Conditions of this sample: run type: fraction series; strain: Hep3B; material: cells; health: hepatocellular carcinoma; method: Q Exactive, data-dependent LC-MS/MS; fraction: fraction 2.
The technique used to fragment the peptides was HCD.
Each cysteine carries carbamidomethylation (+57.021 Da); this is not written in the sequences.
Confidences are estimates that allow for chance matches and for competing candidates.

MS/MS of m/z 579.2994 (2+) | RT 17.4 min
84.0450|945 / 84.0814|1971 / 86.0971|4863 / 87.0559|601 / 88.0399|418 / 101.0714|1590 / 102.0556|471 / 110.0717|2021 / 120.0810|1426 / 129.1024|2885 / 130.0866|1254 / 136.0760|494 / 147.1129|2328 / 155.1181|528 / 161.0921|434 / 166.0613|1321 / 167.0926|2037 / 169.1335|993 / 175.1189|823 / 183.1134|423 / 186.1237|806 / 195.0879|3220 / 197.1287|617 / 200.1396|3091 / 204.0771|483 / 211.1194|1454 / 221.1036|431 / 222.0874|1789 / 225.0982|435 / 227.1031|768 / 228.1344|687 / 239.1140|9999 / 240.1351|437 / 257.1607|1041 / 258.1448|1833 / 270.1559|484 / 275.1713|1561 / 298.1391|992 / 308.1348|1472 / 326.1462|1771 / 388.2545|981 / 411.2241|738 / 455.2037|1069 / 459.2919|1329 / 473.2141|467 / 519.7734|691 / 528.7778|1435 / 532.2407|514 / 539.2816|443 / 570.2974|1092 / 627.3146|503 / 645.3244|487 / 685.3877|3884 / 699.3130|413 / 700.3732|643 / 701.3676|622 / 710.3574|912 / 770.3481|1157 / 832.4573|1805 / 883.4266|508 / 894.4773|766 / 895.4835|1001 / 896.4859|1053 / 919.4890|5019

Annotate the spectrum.
ion	m/z
y1 +K	147.1129
y2 +Q	275.1713
y3 +L	388.2545
y4 +A	459.2919
y6 +PE	685.3877
y7 +F	832.4573
y8 +S	919.4890
y9++ +H	528.7778
b2 +TH	239.1140
b3 +S	326.1462
b4 +F	473.2141
b6 +PE	699.3130
b7 +A	770.3481
b8 +L	883.4266
y1-H2O	129.1024
y1-NH3	130.0866
y2-H2O	257.1607
y2-NH3	258.1448
y9-H2O++	519.7734
b2-H2O	221.1036
b3-H2O	308.1348
b4-H2O	455.2037
a2	211.1194
precursor-H2O++	570.2974
internal-HS	225.0982
internal-PE	227.1031
internal-PEA	298.1391
internal-PEAL	411.2241
internal-PEALQ	539.2816
imm E-H2O	84.0450
imm K-NH3	84.0814
imm L/I	86.0971
imm Q	101.0714
imm E	102.0556
imm H	110.0717
imm F	120.0810

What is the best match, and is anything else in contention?
* THSFPEALQK - 99%